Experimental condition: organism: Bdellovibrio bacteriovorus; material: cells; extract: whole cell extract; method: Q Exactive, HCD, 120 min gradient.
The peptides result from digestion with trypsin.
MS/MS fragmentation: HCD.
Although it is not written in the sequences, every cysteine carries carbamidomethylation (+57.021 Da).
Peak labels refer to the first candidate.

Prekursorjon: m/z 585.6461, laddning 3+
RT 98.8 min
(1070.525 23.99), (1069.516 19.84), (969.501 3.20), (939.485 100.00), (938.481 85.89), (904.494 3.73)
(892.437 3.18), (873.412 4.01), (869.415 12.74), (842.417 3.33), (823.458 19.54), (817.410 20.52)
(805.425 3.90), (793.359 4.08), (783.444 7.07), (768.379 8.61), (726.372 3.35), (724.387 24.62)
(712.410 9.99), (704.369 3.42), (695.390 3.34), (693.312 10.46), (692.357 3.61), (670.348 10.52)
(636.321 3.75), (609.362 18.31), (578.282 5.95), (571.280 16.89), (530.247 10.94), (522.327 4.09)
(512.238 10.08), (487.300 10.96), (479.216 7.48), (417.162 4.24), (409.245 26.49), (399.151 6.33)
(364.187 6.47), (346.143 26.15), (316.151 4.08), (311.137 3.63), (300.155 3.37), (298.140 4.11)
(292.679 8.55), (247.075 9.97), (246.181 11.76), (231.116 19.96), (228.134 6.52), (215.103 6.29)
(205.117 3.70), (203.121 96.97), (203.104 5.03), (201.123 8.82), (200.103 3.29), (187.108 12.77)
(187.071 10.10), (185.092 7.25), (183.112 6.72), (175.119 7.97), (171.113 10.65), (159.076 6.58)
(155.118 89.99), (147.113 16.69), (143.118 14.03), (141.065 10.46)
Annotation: 143.118 (a2); 487.300 (y5); 171.113 (b2); 712.410 (y7); 292.679 (y6++); 175.119 (y1); 783.444 (y8); 873.412 (b8); 300.155 (b3); 726.372 (b7)
Best hit: GLEAQVQM(+15.99)VAQPGAALR
Estimated probability: 0.90
Modifications: oxidation on M8
Elemental formula: C74H127N23O24S
Monoisotopic mass: 1753.9145 Da
Precursor mass error: +1.1 ppm
Observed mass: 1753.916 Da
Order taken from the database: G1-L2, A4-Q7, G13-L16
Likely interfering peptide: VMDVDSLYVK (2+), giving 147.113 (y1); 231.116 (b2); 246.181 (y2); 346.143 (b3); 409.245 (y3); 522.327 (y4); 609.362 (y5); 724.387 (y6); 823.458 (y7); 938.481 (y8); 1069.516 (y9)